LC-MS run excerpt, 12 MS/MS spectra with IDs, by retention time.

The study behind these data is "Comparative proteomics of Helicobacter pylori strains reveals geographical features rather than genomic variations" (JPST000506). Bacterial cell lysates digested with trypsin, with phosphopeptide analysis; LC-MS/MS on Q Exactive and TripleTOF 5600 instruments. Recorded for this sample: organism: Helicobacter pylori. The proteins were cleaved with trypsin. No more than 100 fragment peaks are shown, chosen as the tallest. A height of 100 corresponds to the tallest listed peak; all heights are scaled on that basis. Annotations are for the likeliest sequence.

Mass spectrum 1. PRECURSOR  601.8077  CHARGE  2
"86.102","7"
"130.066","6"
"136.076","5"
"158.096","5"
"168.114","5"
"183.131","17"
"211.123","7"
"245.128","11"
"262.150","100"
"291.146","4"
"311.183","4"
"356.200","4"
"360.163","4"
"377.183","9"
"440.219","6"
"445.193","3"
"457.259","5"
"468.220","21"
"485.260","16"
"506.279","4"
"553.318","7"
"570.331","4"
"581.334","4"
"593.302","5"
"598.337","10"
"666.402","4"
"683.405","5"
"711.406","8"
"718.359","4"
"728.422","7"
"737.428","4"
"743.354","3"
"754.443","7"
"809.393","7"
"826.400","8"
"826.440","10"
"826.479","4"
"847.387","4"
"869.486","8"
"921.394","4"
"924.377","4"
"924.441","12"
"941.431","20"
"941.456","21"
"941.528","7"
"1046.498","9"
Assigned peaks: 262.150: y2 +SR, 377.183: y3 +D, 718.359: y6 +LLD, 1046.498: y9 +AQE, 356.200: b3 +RAQ, 598.337: b5 +EL, 711.406: b6 +L, 826.440: b7 +D, 941.456: b8 +D, 245.128: y2-NH3, 211.123: b2-NH3, 468.220: b4-NH3, 809.393: b7-NH3, 924.441: b8-NH3, 570.331: a5, 593.302: precursor-NH3²⁺
Match: RAQELLDDSR
Conf.: secure
Lower-ranked matches: none in contention
Neutral mass: 1201.601 Da

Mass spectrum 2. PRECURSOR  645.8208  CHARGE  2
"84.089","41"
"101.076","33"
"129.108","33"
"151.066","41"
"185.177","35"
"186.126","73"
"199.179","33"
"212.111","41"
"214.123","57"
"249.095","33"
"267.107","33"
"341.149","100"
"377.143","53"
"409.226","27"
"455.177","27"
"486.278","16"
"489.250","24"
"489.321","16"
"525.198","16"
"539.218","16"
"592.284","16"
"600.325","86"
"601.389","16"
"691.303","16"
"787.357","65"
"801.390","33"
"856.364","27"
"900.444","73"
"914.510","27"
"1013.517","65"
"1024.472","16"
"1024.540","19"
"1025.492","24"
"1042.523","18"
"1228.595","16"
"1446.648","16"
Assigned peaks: 600.325: y5, 801.390: y7 +SN, 914.510: y8 +L, 249.095: b2 +TM[Oxidation], 377.143: b3 +Q, 691.303: b6 +LSN, 1024.540: y9-H2O
Match: TM[Oxidation]QLSNPNEIK
Conf.: probable
Lower-ranked matches: none in contention
Neutral mass: 1289.627 Da

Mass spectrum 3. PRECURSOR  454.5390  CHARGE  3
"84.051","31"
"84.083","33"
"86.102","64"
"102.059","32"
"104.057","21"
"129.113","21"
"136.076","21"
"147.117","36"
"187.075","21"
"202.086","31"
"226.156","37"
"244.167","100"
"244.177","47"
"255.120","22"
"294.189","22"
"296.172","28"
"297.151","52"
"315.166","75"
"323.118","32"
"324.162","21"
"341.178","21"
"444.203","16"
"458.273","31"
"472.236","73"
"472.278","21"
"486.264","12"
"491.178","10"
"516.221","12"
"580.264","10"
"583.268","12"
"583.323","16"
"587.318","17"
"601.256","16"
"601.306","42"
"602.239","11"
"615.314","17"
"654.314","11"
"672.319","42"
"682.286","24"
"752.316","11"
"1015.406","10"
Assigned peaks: 244.167: y2 +PK, 672.319: y6, 202.086: b2 +NS, 315.166: b3 +L, 444.203: b4 +E, 226.156: y2-H2O, 341.178: y3-NH3, 654.314: y6-H2O, 297.151: b3-H2O
Match: NSLEMDAENNPK
Conf.: probable
Lower-ranked matches: none in contention
Neutral mass: 1360.595 Da

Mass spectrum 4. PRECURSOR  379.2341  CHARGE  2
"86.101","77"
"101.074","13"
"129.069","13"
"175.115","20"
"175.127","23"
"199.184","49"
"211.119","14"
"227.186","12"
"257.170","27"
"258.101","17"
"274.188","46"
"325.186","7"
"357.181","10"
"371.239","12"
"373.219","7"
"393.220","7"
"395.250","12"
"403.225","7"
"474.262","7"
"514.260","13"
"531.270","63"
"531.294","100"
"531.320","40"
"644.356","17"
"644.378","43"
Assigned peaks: 274.188: y2 +VR, 403.225: y3 +E, 474.262: y4 +A, 531.294: y5 +G, 644.378: y6 +L, 514.260: y5-NH3, 199.184: a2
Match: LLGAEVR
Conf.: secure
Lower-ranked matches: none in contention
Neutral mass: 756.454 Da

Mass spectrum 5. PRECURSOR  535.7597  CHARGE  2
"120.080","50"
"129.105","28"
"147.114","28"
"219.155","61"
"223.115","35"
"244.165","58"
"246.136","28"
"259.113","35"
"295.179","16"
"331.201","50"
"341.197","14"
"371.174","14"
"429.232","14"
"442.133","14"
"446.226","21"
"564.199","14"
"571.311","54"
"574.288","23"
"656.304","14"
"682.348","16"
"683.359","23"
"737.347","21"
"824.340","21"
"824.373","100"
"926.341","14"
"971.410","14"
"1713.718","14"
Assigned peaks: 147.114: y1 +K, 244.165: y2 +P, 331.201: y3 +S, 446.226: y4 +D, 574.288: y5 +Q, 737.347: y6 +Y, 824.373: y7 +S, 120.080: imm F
Match: VFSYQDSPK
Conf.: secure
Lower-ranked matches: none in contention
Neutral mass: 1069.505 Da

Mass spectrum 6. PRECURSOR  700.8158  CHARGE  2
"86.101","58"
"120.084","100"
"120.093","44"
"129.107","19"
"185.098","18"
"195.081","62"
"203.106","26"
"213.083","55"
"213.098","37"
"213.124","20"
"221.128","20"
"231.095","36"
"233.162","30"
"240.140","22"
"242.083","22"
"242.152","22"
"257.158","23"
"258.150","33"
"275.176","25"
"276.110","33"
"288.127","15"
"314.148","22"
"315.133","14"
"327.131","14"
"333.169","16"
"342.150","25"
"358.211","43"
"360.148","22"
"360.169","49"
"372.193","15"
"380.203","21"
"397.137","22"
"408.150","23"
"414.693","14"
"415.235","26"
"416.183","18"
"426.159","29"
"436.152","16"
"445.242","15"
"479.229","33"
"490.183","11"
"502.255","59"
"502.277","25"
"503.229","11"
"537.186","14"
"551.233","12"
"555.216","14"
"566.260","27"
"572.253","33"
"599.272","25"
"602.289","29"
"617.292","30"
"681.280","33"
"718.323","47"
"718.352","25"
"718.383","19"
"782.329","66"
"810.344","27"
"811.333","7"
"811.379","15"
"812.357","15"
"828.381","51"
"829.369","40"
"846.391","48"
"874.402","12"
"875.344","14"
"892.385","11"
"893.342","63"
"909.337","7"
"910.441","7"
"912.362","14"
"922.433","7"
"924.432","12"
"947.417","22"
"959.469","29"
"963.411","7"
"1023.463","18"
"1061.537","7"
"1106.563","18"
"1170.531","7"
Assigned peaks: 275.176: y2 +QK, 479.229: y4 +GM[Oxidation], 566.260: y5 +S, 681.280: y6 +D, 782.329: y7 +T, 1023.463: y9 +LQ, 1170.531: y10 +F, 231.095: b2 +ET, 922.433: b8, 257.158: y2-H2O, 258.150: y2-NH3, 502.255: y5-CH4SO, 846.391: y8-CH4SO, 892.385: y8-H2O, 893.342: y8-NH3, 959.469: y9-CH4SO, 503.229: y9-H2O²⁺, 213.083: b2-H2O, 360.148: b3-H2O, 602.289: b5-NH3, 203.106: a2
Match: ETFLQTDSGM[Oxidation]QK
Conf.: secure
Lower-ranked matches: none in contention
Neutral mass: 1399.617 Da

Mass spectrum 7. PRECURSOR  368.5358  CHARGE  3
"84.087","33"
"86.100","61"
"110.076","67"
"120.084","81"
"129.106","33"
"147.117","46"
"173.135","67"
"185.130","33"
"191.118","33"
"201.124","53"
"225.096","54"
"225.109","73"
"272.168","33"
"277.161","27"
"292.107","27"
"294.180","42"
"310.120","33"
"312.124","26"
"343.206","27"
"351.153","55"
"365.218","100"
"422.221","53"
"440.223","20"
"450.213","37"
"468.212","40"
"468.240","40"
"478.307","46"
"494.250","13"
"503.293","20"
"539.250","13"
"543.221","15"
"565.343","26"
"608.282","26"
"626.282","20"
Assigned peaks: 294.180: y2 +FK, 365.218: y3 +A, 478.307: y4 +I, 565.343: y5 +S, 225.096: b2 +SH, 312.124: b3 +S, 468.212: b5 +GV, 539.250: b6 +A, 626.282: b7 +S, 450.213: b5-H2O, 608.282: b7-H2O, 440.223: a5, 120.084: imm F
Match: SHSGVASIAFK
Conf.: secure
Lower-ranked matches: none in contention
Neutral mass: 1102.586 Da

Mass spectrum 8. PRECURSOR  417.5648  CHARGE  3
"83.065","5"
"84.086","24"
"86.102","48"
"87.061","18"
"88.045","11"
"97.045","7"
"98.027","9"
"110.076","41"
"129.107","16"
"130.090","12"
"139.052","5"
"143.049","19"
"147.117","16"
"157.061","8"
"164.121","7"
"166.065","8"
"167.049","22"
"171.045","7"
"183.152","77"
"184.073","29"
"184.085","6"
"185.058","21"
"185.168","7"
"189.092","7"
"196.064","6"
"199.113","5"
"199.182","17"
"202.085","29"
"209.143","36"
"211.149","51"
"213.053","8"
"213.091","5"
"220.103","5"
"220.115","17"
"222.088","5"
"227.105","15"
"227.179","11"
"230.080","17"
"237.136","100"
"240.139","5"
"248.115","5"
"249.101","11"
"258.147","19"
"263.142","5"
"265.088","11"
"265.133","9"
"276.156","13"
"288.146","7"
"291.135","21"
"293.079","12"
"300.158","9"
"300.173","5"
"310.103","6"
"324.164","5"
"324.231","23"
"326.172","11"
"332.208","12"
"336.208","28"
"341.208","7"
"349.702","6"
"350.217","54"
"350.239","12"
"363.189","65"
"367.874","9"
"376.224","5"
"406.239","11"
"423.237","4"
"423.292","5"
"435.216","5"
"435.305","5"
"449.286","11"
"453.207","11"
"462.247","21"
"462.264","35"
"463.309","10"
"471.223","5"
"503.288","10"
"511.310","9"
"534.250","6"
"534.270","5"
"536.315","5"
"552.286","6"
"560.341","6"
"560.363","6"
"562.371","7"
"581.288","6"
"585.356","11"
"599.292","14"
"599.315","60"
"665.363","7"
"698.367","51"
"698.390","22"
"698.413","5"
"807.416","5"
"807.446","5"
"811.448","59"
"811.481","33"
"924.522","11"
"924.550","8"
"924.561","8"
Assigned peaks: 147.117: y1 +K, 276.156: y2 +E, 363.189: y3 +S, 462.264: y4 +V, 599.315: y5 +H, 300.158: y5²⁺, 698.390: y6 +V, 349.702: y6²⁺, 811.481: y7 +I, 406.239: y7²⁺, 924.550: y8 +I, 511.310: y9²⁺ +P, 341.208: y9³⁺, 230.080: b2 +ND, 258.147: y2-H2O, 213.053: b2-NH3, 310.103: b3-NH3, 202.085: a2, 324.231: int PII, 326.172: int DPI, 336.208: int VHV, 423.237: int VHVS, 463.309: int IIVH, 560.363: int PIIVH
Match: NDPIIVHVSEK
Conf.: secure
Lower-ranked matches: none in contention
Neutral mass: 1249.673 Da

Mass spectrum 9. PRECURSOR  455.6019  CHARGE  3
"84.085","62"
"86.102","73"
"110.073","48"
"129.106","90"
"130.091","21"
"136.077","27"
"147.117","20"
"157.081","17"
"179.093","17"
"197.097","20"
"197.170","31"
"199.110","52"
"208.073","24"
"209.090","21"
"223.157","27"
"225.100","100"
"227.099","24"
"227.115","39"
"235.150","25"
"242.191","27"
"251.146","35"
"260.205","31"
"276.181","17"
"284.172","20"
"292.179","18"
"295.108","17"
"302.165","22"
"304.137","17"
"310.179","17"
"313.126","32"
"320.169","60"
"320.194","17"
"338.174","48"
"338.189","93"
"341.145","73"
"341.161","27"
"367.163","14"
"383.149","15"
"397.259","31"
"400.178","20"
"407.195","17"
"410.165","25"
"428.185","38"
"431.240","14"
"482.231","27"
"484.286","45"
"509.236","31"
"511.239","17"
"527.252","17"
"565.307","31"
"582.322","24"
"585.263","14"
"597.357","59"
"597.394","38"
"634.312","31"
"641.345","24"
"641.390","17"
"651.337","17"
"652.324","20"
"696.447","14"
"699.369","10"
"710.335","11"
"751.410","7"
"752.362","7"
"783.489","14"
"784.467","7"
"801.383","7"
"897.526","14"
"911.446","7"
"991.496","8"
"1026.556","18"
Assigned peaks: 397.259: y3 +HLK, 484.286: y4 +S, 696.447: y6 +VI, 897.526: y8 +NS, 1026.556: y9 +E, 582.322: b5, 565.307: b5-NH3, 651.337: b6-H2O, 652.324: b6-NH3, 751.410: b7-NH3, 110.073: imm H
Match: KIPENSVISHLK
Conf.: probable
Lower-ranked matches: none in contention
Neutral mass: 1363.784 Da

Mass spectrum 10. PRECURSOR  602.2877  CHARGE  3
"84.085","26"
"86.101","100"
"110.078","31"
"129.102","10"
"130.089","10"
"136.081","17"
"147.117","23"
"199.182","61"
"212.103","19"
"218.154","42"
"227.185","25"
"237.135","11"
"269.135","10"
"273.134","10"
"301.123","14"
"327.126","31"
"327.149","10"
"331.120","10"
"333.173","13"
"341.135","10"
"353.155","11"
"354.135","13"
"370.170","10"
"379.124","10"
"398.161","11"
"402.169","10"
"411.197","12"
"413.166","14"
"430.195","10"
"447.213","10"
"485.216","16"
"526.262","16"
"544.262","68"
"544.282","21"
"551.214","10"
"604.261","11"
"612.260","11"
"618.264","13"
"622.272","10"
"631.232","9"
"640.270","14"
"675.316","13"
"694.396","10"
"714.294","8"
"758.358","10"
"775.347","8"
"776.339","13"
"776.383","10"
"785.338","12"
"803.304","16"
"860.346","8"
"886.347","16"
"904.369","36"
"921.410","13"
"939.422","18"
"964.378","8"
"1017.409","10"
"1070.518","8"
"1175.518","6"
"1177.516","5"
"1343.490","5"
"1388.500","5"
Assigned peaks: 218.154: y2 +AK, 333.173: y3 +D, 447.213: y4 +N, 544.282: y5 +P, 675.316: y6 +M, 939.422: y8 +YT, 1177.516: y10 +TH, 129.102: y1-H2O, 430.195: y4-NH3, 526.262: y5-H2O, 758.358: y7-H2O, 921.410: y8-H2O, 199.182: a2, 327.126: int PND
Match: IIATNDTHYTMPNDAK
Conf.: probable
Lower-ranked matches: none in contention
Neutral mass: 1803.841 Da

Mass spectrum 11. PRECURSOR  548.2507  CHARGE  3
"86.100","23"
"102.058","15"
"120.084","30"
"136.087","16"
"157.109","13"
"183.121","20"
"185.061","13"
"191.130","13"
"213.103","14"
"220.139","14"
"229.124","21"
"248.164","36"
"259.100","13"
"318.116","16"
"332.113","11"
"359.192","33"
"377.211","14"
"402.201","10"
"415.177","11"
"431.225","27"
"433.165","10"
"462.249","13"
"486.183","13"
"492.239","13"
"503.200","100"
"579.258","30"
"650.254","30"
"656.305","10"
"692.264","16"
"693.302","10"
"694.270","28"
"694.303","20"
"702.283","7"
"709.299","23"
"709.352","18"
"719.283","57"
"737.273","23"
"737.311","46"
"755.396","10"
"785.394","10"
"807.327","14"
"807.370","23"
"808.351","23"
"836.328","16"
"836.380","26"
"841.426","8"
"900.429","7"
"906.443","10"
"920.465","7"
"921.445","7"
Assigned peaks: 248.164: y2 +TK, 377.211: y3 +E, 492.239: y4 +D, 579.258: y5 +S, 694.303: y6 +D, 807.370: y7 +L, 906.443: y8 +V, 503.200: b4, 737.311: b6 +FS, 836.380: b7 +V, 359.192: y3-H2O, 486.183: b4-NH3, 719.283: b6-H2O, 332.113: int SDE, 120.084: imm F
Match: RAC[Carbamidomethyl]DFSVLDSDETK
Conf.: probable
Lower-ranked matches: none in contention
Neutral mass: 1641.730 Da

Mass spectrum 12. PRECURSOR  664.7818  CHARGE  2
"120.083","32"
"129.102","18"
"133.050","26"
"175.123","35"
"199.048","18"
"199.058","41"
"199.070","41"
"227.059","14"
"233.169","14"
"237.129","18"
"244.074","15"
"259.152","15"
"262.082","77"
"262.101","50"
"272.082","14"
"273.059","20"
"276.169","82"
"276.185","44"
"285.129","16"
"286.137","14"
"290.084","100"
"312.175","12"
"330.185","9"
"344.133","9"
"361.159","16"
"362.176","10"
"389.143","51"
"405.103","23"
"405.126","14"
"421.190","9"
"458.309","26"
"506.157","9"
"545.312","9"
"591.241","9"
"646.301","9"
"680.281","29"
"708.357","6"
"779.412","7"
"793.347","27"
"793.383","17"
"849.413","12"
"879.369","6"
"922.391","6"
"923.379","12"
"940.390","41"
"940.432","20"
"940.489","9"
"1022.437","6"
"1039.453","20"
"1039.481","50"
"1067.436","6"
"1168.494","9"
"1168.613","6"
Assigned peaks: 276.169: y2 +TR, 793.347: y6, 940.432: y7 +F, 1039.481: y8 +V, 290.084: b2 +C[Carbamidomethyl]E, 389.143: b3 +V, 922.391: y7-H2O, 923.379: y7-NH3, 262.082: a2, 361.159: a3, 421.190: int FLC[Carbamidomethyl], 506.157: int C[Carbamidomethyl]EDT, 120.083: imm F
Match: C[Carbamidomethyl]EVFLC[Carbamidomethyl]EDTR
Conf.: probable
Lower-ranked matches: none in contention
Neutral mass: 1327.549 Da